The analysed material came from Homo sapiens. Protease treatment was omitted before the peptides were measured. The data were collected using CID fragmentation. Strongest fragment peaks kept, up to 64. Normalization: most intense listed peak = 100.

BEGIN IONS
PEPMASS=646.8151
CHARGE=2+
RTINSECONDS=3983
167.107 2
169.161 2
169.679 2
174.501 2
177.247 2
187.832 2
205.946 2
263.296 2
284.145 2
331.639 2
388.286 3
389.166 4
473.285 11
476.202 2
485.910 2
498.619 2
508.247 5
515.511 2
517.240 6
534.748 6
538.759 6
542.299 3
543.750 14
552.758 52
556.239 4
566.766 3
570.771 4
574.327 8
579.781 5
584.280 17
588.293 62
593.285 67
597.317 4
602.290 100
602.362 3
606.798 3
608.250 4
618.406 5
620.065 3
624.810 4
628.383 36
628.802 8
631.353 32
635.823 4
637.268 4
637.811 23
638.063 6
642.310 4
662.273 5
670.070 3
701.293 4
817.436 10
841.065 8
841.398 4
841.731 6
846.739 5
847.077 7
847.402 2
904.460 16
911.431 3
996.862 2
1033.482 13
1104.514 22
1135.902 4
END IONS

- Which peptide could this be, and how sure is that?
  - TSAESWGTGRAVA	very high

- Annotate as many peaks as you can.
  {"473.29": "y5", "574.33": "y6", "631.35": "y7", "817.44": "y8", "904.46": "y9", "389.17": "b4", "476.20": "b5", "662.27": "b6", "1033.48": "b10", "517.24": "b10++", "1104.51": "b11", "552.76": "b11++", "602.29": "b12++", "508.25": "y10-H2O++", "701.29": "b7-H2O", "543.75": "b11-H2O++", "593.29": "b12-H2O++", "637.81": "prec-H2O++"}

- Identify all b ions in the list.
  b4, b5, b6, b10, b11 and b12.

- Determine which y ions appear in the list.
  y5, y6, y7, y8 and y9.

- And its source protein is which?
  Large ribosomal subunit protein uL4 (RPL4, P36578), residues 62 to 74.